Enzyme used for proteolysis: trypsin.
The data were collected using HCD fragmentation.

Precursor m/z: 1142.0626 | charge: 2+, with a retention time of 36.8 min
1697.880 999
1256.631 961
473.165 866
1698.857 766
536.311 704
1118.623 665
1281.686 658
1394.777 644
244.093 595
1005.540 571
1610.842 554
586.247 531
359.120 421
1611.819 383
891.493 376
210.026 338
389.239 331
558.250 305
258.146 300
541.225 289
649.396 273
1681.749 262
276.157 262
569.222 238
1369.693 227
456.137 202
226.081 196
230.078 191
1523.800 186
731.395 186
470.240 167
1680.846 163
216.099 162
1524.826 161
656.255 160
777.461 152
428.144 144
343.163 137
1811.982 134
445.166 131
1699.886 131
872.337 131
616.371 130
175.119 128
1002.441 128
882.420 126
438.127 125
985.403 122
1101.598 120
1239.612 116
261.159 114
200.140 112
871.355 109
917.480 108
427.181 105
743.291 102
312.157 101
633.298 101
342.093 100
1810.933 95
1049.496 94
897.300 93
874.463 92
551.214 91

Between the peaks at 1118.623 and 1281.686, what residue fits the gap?
The gap comes to 163.063. The residue that fits is tyrosine (Y), residue mass 163.063.

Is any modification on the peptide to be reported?
The answer is no.

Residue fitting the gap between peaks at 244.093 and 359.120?
Spacing 115.027 -> aspartate (D), residue mass 115.027.

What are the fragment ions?
276.157 = y2, 389.239 = y3, 536.311 = y4, 649.396 = y5, 777.461 = y6, 891.493 = y7, 1005.540 = y8, 1118.623 = y9, 1281.686 = y10, 1394.777 = y11, 1523.800 = y12, 1610.842 = y13, 1697.880 = y14, 244.093 = b2, 359.120 = b3, 473.165 = b4, 586.247 = b5, 1002.441 = b9, 258.146 = y2-H2O, 874.463 = y7-NH3, 1101.598 = y9-NH3, 1680.846 = y14-NH3, 226.081 = b2-H2O, 342.093 = b3-NH3, 456.137 = b4-NH3, 569.222 = b5-NH3, 656.255 = b6-NH3, 743.291 = b7-NH3, 871.355 = b8-H2O, 872.337 = b8-NH3, 985.403 = b9-NH3, 216.099 = a2, 445.166 = a4, 558.250 = a5, 230.078 = internal DN, 261.159 = internal IF, 343.163 = internal DNI, 470.240 = internal LNNQ

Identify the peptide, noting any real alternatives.
NEDNISSELYLNNQIFLEK, 99%

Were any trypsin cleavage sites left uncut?
Count: 0.

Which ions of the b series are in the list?
b2, b3, b4, b5 and b9.

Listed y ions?
y2, y3, y4, y5, y6, y7, y8, y9, y10, y11, y12, y13 and y14.

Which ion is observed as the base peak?
m/z 1697.880, ion y14, the last 14 residues (SSELYLNNQIFLEK), charge 1+.